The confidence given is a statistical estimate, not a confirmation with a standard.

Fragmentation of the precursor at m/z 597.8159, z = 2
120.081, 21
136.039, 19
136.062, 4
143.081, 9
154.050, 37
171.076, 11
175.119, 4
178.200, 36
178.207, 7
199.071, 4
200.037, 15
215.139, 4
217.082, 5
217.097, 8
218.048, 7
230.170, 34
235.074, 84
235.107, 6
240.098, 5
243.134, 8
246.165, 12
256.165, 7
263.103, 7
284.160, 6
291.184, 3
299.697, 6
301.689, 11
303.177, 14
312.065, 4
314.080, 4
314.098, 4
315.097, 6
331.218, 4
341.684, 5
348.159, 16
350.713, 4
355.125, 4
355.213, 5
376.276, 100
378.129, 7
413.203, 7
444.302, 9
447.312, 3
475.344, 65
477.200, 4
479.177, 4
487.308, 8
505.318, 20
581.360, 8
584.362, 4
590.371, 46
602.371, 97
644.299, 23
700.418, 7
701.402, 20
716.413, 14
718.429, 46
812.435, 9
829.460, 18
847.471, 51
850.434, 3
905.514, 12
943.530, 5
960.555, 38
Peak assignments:
- 376.28: y1 +K(tmt)
- 475.34: y2 +V
- 590.37: y3 +D
- 718.43: y4 +Q
- 847.47: y5 +E
- 960.56: y6 +I
- 235.07: b2 +SM(ox)
- 348.16: b3 +I
- 477.20: b4 +E
- 700.42: y4-H2O
- 701.40: y4-NH3
- 350.71: y4-H2O^2
- 829.46: y5-H2O
- 943.53: y6-NH3
- 171.08: b2-CH4SO
- 284.16: b3-CH4SO
- 413.20: b4-CH4SO
- 215.14: internal IE-CO
- 243.13: internal IE
- 230.17: cleaved tag
Proposed sequence: SM(ox)IEQDVK(tmt) (confidence 0.99)
Modifications: oxidation on M2 and a TMT 6/10/11-plex tag on K8 | Formula: C47[13C]4H88N11[15N]O18S | Monoisotopic mass: 1193.6165 Da | Intensity explained: 53%

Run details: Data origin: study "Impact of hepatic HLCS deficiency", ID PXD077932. Sample from Mus musculus. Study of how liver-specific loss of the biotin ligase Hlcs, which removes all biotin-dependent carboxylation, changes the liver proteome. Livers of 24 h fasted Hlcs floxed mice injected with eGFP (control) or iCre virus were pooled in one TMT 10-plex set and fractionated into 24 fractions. Enzyme used for proteolysis: trypsin. Recorded with HCD fragmentation (instrument: Orbitrap Fusion Lumos).